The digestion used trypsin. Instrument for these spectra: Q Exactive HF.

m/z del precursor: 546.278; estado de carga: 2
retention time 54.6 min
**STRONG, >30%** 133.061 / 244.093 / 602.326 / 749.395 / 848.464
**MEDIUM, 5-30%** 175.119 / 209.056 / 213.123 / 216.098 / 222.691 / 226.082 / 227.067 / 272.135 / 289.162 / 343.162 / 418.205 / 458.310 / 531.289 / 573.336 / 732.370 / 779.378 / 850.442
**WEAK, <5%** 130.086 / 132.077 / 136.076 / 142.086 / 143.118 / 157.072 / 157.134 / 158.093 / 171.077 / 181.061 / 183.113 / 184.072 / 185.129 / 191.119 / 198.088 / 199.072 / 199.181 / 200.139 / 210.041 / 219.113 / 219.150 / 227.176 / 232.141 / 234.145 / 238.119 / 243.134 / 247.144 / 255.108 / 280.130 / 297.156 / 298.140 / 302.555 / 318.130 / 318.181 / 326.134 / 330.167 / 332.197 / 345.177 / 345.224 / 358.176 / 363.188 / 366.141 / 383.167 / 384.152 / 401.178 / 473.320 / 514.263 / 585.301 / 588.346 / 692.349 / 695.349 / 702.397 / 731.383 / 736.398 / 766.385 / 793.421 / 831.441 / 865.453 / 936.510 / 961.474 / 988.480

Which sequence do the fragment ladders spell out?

Precursor m/z = 546.278, charge = 2+, neutral mass = 1090.541 Da.

Starting from water plus a proton (19.018), the y series reads from the C-terminus:
y1 175.119: +156.101 = R
y2 289.162: +114.043 = N
y3 418.205: +129.043 = E
y4 531.289: +113.084 = L/I
y5 602.326: +71.037 = A
y6 749.395: +147.069 = F
y7 848.464: +99.069 = V
The last y ion falls 243.08 short of MH+, which corresponds to a mass that would fit D + Q, or E + N, or G + W

We read the b series from the N-terminus, starting from a proton (1.007):
b2 244.093: +243.086 = a mass that would fit D + Q, or E + N, or G + W
b3 343.162: +99.069 = V

So far the sequence reads [243.086]VFALENR, with masses in place of the unread parts. Each L may be isoleucine.

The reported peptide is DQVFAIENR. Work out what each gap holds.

243.086 = DQ (calculated 243.086)
Total: 1090.541 Da calculated, 1090.541 Da from the precursor.

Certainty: 0.99
Labelled peaks: 157.134 internal-AI-28, 158.093 y_1-17, 175.119 y_1, 185.129 internal-AI, 191.119 internal-FA-28, 216.098 a_2, 219.113 internal-FA, 219.150 internal-VF-28, 226.082 b_2-18, 227.067 b_2-17, 243.134 internal-IE, 244.093 b_2, 247.144 internal-VF, 272.135 y_2-17, 289.162 y_2, 318.181 internal-VFA, 326.134 b_3-17, 332.197 internal-FAI, 343.162 b_3, 401.178 y_3-17, 418.205 y_3, 514.263 y_4-17, 531.289 y_4, 585.301 y_5-17, 602.326 y_5, 731.383 y_6-18, 732.370 y_6-17, 749.395 y_6, 831.441 y_7-17, 848.464 y_7